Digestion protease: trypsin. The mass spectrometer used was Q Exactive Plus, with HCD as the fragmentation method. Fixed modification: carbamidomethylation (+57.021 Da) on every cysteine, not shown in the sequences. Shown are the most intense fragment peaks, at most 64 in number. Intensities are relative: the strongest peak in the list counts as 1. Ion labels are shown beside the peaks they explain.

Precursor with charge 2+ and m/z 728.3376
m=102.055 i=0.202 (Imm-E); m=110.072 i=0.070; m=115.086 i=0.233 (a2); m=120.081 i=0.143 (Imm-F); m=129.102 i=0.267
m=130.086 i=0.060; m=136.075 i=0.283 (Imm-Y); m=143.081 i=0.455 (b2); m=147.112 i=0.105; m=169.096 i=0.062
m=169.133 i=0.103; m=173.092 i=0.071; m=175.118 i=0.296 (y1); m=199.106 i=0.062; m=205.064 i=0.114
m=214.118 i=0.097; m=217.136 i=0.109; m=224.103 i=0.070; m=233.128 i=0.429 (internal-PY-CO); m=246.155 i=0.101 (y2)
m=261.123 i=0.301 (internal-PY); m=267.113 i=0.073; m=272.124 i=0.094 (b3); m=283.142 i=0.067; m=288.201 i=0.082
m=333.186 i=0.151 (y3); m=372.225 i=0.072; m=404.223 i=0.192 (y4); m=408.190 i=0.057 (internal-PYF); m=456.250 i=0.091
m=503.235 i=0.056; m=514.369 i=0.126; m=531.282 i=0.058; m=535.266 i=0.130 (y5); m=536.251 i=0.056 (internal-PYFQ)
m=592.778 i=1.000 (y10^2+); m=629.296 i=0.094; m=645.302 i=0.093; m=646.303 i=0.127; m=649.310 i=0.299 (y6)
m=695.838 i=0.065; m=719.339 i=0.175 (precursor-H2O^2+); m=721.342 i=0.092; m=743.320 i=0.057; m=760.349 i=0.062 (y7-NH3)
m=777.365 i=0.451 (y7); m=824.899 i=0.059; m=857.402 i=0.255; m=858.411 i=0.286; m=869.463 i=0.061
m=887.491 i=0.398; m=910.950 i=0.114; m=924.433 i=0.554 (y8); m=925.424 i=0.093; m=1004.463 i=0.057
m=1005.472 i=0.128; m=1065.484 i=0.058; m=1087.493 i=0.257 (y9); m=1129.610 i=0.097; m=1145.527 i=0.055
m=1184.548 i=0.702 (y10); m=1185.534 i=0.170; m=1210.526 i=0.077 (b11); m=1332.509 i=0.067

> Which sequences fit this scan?
AAEPYFQNMASAR
Reliability: almost certain

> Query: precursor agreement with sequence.
m/z (calc) = 728.3379; error = -0.4 ppm.